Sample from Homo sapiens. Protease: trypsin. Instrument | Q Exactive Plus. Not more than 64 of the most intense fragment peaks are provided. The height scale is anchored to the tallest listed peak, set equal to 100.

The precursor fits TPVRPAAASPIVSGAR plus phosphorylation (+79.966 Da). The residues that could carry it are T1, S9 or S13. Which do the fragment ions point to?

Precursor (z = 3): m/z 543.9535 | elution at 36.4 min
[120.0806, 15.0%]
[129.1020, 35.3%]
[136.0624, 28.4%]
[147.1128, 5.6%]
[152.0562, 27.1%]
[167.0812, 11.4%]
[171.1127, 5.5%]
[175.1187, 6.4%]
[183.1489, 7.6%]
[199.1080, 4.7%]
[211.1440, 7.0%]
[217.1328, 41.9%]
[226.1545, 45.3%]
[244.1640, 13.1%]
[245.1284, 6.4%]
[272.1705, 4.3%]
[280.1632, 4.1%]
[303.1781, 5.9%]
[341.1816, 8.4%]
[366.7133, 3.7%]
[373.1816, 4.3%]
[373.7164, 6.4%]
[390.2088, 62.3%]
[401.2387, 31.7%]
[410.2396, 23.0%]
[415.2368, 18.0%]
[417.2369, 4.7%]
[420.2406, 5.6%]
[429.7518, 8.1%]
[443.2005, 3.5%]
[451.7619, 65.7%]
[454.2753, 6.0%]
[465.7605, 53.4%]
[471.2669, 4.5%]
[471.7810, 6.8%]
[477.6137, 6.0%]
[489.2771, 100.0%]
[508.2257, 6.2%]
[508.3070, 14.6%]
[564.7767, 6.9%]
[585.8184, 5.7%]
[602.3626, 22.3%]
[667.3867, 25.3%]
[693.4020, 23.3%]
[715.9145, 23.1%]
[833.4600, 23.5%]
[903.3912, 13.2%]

y4 at 390.2088, y5 at 489.2771 and y6 at 602.3626 can be matched with the modification on S9, but not with it on S13. A fit to b2 at 199.1080, b4 at 454.2753 and b7 at 693.4020 is obtained with S9 and not with T1. Assigned site S9: TPVRPAAAS(+79.97)PIVSGAR.

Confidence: 99%
Interpreted peaks: 171.1127 is a2, 175.1187 is y1, 183.1489 is PI-CO internal, 199.1080 is b2, 211.1440 is PI internal, 280.1632 is b3-H2O, 303.1781 is y3, 373.1816 is y4-NH3, 373.7164 is b8-H2O^2+, 390.2088 is y4, 417.2369 is b9-H3PO4^2+, 420.2406 is y9-H3PO4^2+, 454.2753 is b4, 465.7605 is b10-H3PO4^2+, 471.2669 is y5-H2O, 489.2771 is y5, 602.3626 is y6, 667.3867 is y14-H3PO4^2+, 693.4020 is b7, 715.9145 is y15-H3PO4^2+, 833.4600 is b9-H3PO4